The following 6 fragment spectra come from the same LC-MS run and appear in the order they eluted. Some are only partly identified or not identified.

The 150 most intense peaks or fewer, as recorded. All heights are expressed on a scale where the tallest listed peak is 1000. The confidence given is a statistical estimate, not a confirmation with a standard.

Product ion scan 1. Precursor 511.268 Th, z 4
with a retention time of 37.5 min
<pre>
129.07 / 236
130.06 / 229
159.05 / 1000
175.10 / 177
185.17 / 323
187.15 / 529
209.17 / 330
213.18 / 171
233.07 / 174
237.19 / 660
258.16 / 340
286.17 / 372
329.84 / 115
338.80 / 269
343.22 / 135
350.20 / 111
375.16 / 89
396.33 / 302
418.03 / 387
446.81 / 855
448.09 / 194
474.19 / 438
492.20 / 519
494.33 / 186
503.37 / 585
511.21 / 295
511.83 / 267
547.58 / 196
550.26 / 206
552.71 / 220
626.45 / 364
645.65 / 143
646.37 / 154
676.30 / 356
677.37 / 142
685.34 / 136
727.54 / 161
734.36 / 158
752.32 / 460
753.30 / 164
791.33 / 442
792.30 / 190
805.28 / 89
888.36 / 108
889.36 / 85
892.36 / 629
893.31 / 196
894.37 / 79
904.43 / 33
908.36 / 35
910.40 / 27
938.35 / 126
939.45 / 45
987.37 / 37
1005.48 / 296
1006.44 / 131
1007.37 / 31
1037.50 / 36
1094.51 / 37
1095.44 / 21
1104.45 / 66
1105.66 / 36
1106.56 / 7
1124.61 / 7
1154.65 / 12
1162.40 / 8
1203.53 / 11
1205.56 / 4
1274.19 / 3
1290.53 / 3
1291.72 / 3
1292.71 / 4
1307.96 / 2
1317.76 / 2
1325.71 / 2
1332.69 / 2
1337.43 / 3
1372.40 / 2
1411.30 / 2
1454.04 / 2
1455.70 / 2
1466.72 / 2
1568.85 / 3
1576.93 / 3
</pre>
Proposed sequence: HVPGTPYWVITN(+0.98)TNTGRK - probable; HVPGTPYWVITNTN(+0.98)TGRK - outside chance
Intensity explained: 68% | Observed mass: 2041.043 Da
Ions assigned (best match): imm(W) 159.05, y8^2+ 446.81, b2 237.19, y8 892.36, y9^2+ 503.37, b5 492.20, b7 752.32, y7 791.33, b5-H2O 474.19, y2-NH3 or b6-H2O^2+ 286.17, b11^2+ 626.45, y6 676.30, a2 209.17, y7^2+ 396.33, y9 1005.48, y6^2+ 338.80, y1-H2O 129.07, y10^2+ 552.71, y8 isotope 893.31, y7 isotope 792.30, y9-H2O^2+ 494.33, b7 isotope 753.30, y12^2+ 727.54, b13^2+ or b7-H2O 734.36, y11^2+ 645.65, y6 isotope 677.37, y3-NH3 343.22, y9 isotope 1006.44, b8 938.35, y10 1104.45, b9 1037.50, a8 910.40

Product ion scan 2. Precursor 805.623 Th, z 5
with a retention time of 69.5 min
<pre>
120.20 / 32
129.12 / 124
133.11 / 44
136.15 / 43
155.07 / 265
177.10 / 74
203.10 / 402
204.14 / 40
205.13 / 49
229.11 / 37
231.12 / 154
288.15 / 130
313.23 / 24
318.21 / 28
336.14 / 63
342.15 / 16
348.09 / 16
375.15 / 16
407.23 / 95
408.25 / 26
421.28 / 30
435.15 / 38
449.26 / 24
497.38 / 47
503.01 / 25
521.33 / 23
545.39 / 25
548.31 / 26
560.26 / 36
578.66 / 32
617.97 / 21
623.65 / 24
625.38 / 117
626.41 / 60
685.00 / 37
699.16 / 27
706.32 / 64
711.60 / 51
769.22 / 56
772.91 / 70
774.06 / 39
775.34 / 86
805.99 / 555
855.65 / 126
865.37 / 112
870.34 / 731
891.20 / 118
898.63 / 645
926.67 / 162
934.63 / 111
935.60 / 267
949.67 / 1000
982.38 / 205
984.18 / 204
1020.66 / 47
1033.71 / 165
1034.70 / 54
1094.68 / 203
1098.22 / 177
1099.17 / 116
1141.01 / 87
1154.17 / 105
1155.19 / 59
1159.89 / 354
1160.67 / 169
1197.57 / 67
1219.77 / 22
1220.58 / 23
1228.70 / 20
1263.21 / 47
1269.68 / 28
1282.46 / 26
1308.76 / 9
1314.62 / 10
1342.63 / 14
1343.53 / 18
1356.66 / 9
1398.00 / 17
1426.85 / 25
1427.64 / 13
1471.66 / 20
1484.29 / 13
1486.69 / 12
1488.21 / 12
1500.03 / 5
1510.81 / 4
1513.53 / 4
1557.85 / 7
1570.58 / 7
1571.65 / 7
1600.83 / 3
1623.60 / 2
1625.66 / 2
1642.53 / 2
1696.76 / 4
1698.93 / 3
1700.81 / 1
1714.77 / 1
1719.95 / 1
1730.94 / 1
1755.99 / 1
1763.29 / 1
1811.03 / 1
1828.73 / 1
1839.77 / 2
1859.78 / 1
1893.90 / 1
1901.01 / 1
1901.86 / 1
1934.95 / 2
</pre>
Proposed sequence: VMGFIGGTSDRPAPISDKEVDAIMN(+0.98)RLQQVGDKPRPK - uncertain; VMGFIGGTSDRPAPISDKEVDAIMNRLQQ(+0.98)VGDKPRPK - outside chance; VMGFIGGTSDRPAPISDKEVDAIMNRLQ(+0.98)QVGDKPRPK - outside chance; VMGFIGGTSDRPAPISDKEVDAIMNR(+0.98)LQQVGDKPRPK - outside chance
Observed mass: 4023.079 Da
Ions assigned (best match): a2 203.10, y32^3+ 1159.89, y17^2+ 984.18, y19^2+ 1098.22, y18^2+ 1033.71, y16^2+ 926.67, b2 231.12, b3 288.15, y1-H2O 129.12, y15^2+ 891.20, y5 625.38, a4 407.23, y31^3+ 1141.01, y20^3+ 775.34, y33^3+ 1197.57, y5 isotope 626.41, y12^2+ 711.60, y4 497.38, y22^2+ 1263.21, b4 435.15, imm(F) 120.20, b5 548.31, y5^2+ 313.23, y21^2+ 1219.77

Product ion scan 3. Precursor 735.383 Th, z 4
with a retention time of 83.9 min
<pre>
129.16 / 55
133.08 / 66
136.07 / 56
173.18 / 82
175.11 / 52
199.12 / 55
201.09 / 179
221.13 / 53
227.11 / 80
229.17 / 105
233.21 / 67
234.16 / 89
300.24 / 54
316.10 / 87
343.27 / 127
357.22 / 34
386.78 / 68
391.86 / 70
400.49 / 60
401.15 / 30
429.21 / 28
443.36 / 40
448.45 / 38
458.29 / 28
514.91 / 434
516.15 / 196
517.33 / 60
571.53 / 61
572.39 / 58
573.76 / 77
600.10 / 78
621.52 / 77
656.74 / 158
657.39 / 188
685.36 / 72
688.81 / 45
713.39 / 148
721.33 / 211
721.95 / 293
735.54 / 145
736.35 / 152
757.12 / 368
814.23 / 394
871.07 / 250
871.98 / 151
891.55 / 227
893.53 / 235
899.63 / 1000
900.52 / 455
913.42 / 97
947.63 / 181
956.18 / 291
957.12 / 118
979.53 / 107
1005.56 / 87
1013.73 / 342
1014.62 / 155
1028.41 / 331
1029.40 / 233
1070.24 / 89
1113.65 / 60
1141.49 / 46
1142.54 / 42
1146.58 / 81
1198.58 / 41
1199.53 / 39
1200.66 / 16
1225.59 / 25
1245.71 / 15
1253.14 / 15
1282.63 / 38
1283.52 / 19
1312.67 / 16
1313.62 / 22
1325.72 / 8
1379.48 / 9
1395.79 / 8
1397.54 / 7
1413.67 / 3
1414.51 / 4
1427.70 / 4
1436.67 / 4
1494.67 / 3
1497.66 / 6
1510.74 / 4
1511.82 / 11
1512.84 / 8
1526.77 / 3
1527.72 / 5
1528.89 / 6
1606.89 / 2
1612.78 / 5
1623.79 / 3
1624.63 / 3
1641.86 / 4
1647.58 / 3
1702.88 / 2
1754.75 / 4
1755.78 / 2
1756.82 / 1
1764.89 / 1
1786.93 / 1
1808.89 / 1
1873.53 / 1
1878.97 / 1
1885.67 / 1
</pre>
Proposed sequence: VN(+0.98)RDNISLDLGNNAEAVILREDMLPR - uncertain; VNRDN(+0.98)ISLDLGNNAEAVILREDMLPR - uncertain
Observed mass: 2937.503 Da
Ions assigned (best match): y16^2+ 899.63, b9^2+ 514.91, y14^2+ or b15^2+ 814.23, y13^2+ 757.12, y18^2+ 1013.73, b9 1028.41, y17^2+ 956.18, y15^2+ 871.07, y12^2+ or b20-H2O^3+ 721.33, b12^2+ or y11^2+ 656.74, b6 713.39, a3 343.27, b8 913.42, y19^2+ 1070.24, y5^2+ 316.10, y10^2+ 621.52, a6 685.36, y20^2+ 1113.65, y1 175.11, b10 1141.49, b11 1198.58, b6^2+ 357.22, b14 1497.66

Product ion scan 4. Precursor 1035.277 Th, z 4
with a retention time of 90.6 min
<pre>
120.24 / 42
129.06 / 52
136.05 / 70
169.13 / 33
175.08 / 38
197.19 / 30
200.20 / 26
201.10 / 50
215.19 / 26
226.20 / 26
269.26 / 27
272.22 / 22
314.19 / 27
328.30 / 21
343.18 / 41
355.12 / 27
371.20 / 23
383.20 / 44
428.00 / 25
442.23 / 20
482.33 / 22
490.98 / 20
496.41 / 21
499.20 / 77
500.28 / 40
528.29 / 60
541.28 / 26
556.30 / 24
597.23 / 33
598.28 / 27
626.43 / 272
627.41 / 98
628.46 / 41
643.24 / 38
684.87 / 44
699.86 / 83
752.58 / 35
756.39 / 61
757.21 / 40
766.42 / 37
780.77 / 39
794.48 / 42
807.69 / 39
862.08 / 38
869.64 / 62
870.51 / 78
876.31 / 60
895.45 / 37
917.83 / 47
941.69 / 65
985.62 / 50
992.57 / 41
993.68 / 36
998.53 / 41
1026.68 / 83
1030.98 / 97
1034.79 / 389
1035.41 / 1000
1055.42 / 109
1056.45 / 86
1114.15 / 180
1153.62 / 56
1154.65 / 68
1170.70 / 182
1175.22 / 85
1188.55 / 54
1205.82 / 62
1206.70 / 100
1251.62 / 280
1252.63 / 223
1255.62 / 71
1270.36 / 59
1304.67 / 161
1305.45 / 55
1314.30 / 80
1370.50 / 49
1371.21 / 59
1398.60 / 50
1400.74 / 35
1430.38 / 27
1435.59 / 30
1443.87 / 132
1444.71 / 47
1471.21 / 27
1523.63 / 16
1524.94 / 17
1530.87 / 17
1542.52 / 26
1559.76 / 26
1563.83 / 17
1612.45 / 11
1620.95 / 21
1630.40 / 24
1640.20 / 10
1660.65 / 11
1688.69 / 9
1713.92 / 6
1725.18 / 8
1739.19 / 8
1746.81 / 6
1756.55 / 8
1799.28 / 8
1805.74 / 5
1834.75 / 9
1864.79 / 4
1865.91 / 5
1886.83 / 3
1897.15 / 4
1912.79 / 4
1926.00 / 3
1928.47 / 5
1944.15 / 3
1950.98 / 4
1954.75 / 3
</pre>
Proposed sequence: GLDSNKDQSYFLYTLSHEQIAQ(+0.98)SLFPVGELEKPQVR - uncertain; GLDSNKDQSYFLYTLSHEQIAQSLFPVGELEKPQVR as its M+1 isotope - outside chance; GLDSNKDQSYFLYTLSHEQ(+0.98)IAQSLFPVGELEKPQVR - outside chance
Observed mass: 4137.079 Da
Ions assigned (best match): y11 1251.62, y11^2+ 626.43, y11 isotope 1252.63, b20^2+ 1170.70, b19^2+ 1114.15, y23^2+ 1304.67, b25^2+ 1443.87, y9 1055.42, precursor-H2O^4+ 1030.98, y9 isotope 1056.45, y30^3+ 1175.22, y12^2+ 699.86, b23^2+ 1314.30, y4 499.20, b11 1255.62, imm(Y) 136.05, y10 1154.65, y7 869.64, y6 756.39, y9^2+ 528.29, b22^2+ 1270.36, y20^2+ 1153.62, y12 1398.60, b17^2+ 985.62, b24^2+ 1370.50, b12^2+ 684.87, imm(F) 120.24, y8 998.53, y1 175.08, b13^2+ 766.42, b6-H2O 597.23, y5^2+ 314.19, b4-H2O 355.12, b27^2+ 1542.52, y4-NH3 482.33, b31^2+ 1756.55

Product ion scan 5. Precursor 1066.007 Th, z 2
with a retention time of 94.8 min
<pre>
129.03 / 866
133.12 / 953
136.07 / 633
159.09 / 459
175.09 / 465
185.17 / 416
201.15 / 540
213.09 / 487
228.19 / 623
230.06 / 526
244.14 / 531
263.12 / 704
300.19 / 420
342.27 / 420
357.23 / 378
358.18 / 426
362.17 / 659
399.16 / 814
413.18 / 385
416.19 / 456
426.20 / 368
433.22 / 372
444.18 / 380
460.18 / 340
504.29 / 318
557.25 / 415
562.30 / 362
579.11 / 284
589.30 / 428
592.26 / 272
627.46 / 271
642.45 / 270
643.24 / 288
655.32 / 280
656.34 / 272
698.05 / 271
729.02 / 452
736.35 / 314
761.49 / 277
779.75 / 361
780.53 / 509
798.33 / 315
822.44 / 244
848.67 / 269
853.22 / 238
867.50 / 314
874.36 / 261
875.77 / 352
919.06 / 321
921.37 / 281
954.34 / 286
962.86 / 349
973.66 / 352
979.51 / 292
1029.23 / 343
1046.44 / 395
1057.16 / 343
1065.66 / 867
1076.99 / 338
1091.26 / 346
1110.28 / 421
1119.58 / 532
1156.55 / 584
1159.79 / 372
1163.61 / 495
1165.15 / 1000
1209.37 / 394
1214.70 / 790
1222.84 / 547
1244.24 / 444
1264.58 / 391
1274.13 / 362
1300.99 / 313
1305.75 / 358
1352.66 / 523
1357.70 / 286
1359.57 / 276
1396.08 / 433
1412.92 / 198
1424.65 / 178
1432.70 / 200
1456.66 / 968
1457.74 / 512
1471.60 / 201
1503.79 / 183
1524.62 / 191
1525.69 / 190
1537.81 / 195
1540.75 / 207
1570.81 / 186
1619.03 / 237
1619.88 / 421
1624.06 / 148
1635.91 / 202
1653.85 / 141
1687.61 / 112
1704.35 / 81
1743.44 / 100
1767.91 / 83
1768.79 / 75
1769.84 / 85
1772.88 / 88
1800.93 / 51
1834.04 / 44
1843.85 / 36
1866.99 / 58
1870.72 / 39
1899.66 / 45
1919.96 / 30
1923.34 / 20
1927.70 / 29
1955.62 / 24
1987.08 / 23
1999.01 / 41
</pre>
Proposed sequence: SGEGLYFIDKELSTLDTQ(+0.98)N - uncertain; SGEGLYFIDKELSTLDTQN(+0.98) - outside chance
Observed mass: 2129.999 Da
Ions assigned (best match): y1 133.12, imm(Y) 136.07, y2-H2O 244.14, b12 1352.66, b6-H2O 589.30, y11 1264.58, b5 444.18, b5-H2O 426.20, precursor-H2O^2+ 1057.16, b7-H2O 736.35, b8 867.50, a6 579.11, y12-H2O 1359.57, y8-H2O 874.36, b14 1540.75, b15-H2O 1635.91, y13 1524.62, y13 isotope 1525.69, b15 1653.85, y14 1687.61, y15 1800.93, b18 1999.01, y17 1987.08

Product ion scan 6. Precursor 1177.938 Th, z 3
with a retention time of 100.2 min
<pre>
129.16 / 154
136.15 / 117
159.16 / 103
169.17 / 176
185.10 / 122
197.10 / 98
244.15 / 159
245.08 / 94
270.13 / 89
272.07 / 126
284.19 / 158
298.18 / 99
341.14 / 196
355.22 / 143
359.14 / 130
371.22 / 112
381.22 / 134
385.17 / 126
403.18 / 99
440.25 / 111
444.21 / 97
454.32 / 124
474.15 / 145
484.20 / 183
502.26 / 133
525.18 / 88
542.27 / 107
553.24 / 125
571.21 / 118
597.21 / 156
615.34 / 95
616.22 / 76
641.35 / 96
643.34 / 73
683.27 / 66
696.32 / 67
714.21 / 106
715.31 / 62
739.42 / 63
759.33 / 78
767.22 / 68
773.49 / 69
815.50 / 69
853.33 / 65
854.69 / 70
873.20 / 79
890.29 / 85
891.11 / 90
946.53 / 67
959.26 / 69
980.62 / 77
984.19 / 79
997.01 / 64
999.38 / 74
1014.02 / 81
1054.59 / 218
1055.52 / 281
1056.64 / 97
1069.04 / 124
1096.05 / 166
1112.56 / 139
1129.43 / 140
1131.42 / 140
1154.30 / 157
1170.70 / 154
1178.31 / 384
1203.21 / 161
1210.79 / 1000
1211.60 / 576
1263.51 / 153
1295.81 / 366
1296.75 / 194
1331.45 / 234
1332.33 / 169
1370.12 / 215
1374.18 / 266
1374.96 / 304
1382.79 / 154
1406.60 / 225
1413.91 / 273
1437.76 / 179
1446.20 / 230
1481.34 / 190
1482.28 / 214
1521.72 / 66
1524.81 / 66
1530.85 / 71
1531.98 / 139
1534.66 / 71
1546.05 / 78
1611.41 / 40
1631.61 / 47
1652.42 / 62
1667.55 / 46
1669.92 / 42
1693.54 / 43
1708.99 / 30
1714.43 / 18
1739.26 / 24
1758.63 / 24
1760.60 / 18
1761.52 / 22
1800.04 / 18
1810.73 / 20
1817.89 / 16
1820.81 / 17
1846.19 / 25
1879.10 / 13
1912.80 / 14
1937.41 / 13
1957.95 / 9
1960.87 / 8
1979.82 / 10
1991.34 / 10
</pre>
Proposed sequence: IASSIVAQTAGIPTLPWSGSGLRVDWQ(+0.98)ENDFSK - favoured; IASSIVAQTAGIPTLPWSGSGLRVDWQEN(+0.98)DFSK - outside chance
Observed mass: 3530.792 Da
Ions assigned (best match): y21^2+ 1210.79, y23^2+ 1295.81, y24^2+ 1331.45, y26^2+ 1446.20, y8 or b22^2+ 1054.59, b4-H2O 341.14, y27^2+ 1481.34, a3 244.15, y1-H2O 129.16, b12 1112.56, y3 381.22, b4 359.14, b3 272.07, b6-H2O 553.24, b5-H2O 454.32, b2 185.10, b6 571.21, imm(W) 159.16, a5 444.21, b11 999.38, y28^2+ 1530.85, y28-H2O^2+ 1521.72, b9-H2O 853.33, y6 739.42, b32^2+ 1693.54

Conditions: The protease used was trypsin. Acquisition details: instrument Orbitrap Fusion, fragmentation HCD. Fragment masses are of low resolution, good to about 0.5 m/z.